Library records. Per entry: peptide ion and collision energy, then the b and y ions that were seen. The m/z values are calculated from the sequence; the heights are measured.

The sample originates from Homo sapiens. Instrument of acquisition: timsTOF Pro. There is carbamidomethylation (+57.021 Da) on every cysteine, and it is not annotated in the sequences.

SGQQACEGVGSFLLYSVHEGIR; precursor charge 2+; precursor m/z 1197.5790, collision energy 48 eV
345.224 -- 60 y3
611.326 -- 59 y5
761.288 -- 22 b7
797.426 -- 100 y7
960.490 -- 73 y8
1061.432 -- 43 b11
1073.574 -- 78 y9
1186.658 -- 43 y10

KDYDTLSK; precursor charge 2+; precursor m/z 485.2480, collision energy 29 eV
407.193 -- 37 b3
448.277 -- 55 y4
563.304 -- 91 y5
623.267 -- 34 b5
726.367 -- 92 y6
823.383 -- 68 b7
841.394 -- 100 y7

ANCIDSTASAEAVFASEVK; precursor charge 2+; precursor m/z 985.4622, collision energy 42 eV
346.118 -- 87 b3
375.224 -- 64 y3
459.202 -- 28 b4
462.256 -- 32 y4
533.293 -- 53 y5
574.229 -- 55 b5
661.261 -- 53 b6
680.361 -- 100 y6
762.309 -- 42 b7
779.430 -- 47 y7
833.346 -- 13 b8
850.467 -- 48 y8
920.378 -- 41 b9
979.509 -- 81 y9
991.415 -- 35 b10
1050.547 -- 15 y10
1120.458 -- 41 b11
1137.579 -- 47 y11
1191.495 -- 37 b12
1208.616 -- 14 y12
1290.563 -- 23 b13
1309.663 -- 51 y13
1396.695 -- 59 y14
1508.669 -- 21 b15
1511.722 -- 68 y15
1624.807 -- 15 y16

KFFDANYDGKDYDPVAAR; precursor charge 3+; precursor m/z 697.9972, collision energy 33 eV
396.206 -- 57 y7^2
416.262 -- 43 y4
513.314 -- 100 y5
538.266 -- 12 b4
546.278 -- 46 y10^2
609.303 -- 52 b5
628.341 -- 41 y6
651.293 -- 68 b11^2
685.323 -- 42 y12^2
723.346 -- 29 b6
732.825 -- 45 b12^2
742.344 -- 44 y13^2
777.863 -- 42 y14^2
790.339 -- 48 b13^2
791.405 -- 25 y7
835.376 -- 50 y15^2
886.409 -- 9 b7
888.399 -- 39 b15^2
906.432 -- 27 y8
908.910 -- 72 y16^2
982.445 -- 36 y17^2
1001.436 -- 50 b8
1034.526 -- 49 y9
1091.548 -- 39 y10
1206.575 -- 28 y11
1483.681 -- 26 y13

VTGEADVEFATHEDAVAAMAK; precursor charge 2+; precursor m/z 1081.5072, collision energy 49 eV
349.190 -- 51 y3
387.187 -- 61 b4
420.228 -- 60 y4
458.225 -- 39 b5
491.265 -- 70 y5
573.251 -- 24 b6
590.333 -- 100 y6
661.370 -- 76 y7
672.320 -- 64 b7
776.397 -- 14 y8
801.362 -- 71 b8
905.440 -- 8 y9
948.431 -- 58 b9
1042.499 -- 69 y10
1120.516 -- 50 b11
1143.546 -- 54 y11
1214.583 -- 37 y12
1361.652 -- 63 y13
1386.617 -- 36 b13
1501.644 -- 46 b14
1589.763 -- 22 y15
1671.750 -- 79 b16

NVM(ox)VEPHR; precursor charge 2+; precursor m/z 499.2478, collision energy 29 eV
214.119 -- 42 b2
361.154 -- 41 b3
409.231 -- 100 y3
538.273 -- 99 y4
637.342 -- 49 y5
784.377 -- 40 y6
883.445 -- 44 y7

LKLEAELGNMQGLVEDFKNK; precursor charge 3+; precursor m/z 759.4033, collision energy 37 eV
261.156 -- 43 y2
326.177 -- 36 y5^2
355.270 -- 13 b3
389.251 -- 47 y3
390.698 -- 39 y6^2
440.232 -- 12 y7^2
484.313 -- 52 b4
496.774 -- 3 y8^2
525.285 -- 29 y9^2
536.319 -- 50 y4
550.294 -- 29 b10^2
555.350 -- 18 b5
614.324 -- 19 b11^2
642.834 -- 37 b12^2
651.346 -- 100 y5
654.834 -- 36 y11^2
684.393 -- 21 b6
699.376 -- 33 b13^2
711.856 -- 31 y12^2
740.367 -- 29 y13^2
780.389 -- 53 y6
796.909 -- 32 y14^2
797.477 -- 21 b7
854.498 -- 25 b8
861.430 -- 21 y15^2
879.457 -- 80 y7
896.949 -- 19 y16^2
944.480 -- 29 b17^2
961.470 -- 52 y17^2
968.541 -- 68 b9
992.541 -- 18 y8
1018.012 -- 45 y18^2
1049.563 -- 62 y9
1082.059 -- 37 y19^2
1099.582 -- 19 b10
1177.621 -- 44 y10
1227.640 -- 15 b11
1284.662 -- 25 b12
1397.746 -- 16 b13
1479.726 -- 17 y13
1496.814 -- 16 b14

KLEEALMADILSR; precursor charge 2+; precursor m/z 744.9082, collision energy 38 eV
488.319 -- 76 y4
500.271 -- 100 b4
571.309 -- 57 b5
603.346 -- 52 y5
674.383 -- 40 y6
684.393 -- 64 b6
805.424 -- 41 y7
815.433 -- 33 b7
918.508 -- 53 y8
989.545 -- 67 y9
1118.587 -- 65 y10
1247.630 -- 29 y11
1360.714 -- 30 y12

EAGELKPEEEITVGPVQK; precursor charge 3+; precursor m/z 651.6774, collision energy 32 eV
374.240 -- 75 y3
387.151 -- 68 b4
471.293 -- 59 y4
500.235 -- 100 b5
528.314 -- 74 y5
556.759 -- 85 b10^2
627.382 -- 68 y6
663.351 -- 67 y12^2
663.825 -- 65 b12^2
713.359 -- 53 b13^2
728.430 -- 77 y7
783.940 -- 59 y14^2
841.514 -- 37 y8
1099.599 -- 15 y10
1112.511 -- 36 b10
1225.595 -- 50 b11
1325.695 -- 30 y12

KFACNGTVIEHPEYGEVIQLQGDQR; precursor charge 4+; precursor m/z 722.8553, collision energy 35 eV
303.178 -- 56 y2
358.688 -- 5 y6^2
390.179 -- 45 b7^2
418.204 -- 44 y3
475.226 -- 51 y4
479.259 -- 50 y8^2
507.238 -- 35 b4
603.284 -- 100 y5
629.306 -- 72 b11^2
703.357 -- 44 y12^2
716.369 -- 35 y6
816.405 -- 34 y14^2
823.885 -- 51 b14^2
844.427 -- 56 y7
957.511 -- 23 y8
1022.993 -- 55 b18^2
1257.604 -- 45 b11

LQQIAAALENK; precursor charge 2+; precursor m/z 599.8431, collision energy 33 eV
242.150 -- 39 b2
261.156 -- 47 y2
370.208 -- 75 b3
390.198 -- 40 y3
503.282 -- 100 y4
554.330 -- 22 b5
574.320 -- 64 y5
625.367 -- 33 b6
645.357 -- 79 y6
696.404 -- 27 b7
716.394 -- 95 y7
829.478 -- 33 y8
957.536 -- 56 y9
1052.573 -- 36 b10